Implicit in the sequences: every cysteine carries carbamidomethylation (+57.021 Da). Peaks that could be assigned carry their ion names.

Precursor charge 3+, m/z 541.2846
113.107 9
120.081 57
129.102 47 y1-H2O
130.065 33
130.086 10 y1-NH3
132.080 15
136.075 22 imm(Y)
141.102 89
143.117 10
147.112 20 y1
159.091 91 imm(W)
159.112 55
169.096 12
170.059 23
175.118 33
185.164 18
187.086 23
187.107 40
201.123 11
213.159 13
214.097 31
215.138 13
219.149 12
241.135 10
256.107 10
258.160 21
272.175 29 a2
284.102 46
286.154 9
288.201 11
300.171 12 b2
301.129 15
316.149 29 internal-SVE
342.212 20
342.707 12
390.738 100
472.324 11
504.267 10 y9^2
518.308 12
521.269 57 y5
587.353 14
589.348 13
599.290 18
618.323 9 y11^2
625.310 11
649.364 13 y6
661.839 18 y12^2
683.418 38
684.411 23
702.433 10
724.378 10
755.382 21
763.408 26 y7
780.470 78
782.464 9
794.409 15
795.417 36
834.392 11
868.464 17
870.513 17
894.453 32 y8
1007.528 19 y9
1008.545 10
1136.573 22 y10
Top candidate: IWSVELMNKPGGYK
Conf.: 99%
Mods: none | Molecular formula: C75H116N18O20S | Precursor error: -0.9 ppm | Share of listed intensity explained: 29% | Bond coverage: 9 of 13

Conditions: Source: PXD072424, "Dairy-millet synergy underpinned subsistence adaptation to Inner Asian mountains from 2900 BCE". Experimental condition: organism: Homo sapiens; material: dental calculus; extract: EDTA demineralization, FASP tryptic digest. The peptides come from proteins digested with trypsin. Data acquired on Q Exactive HF.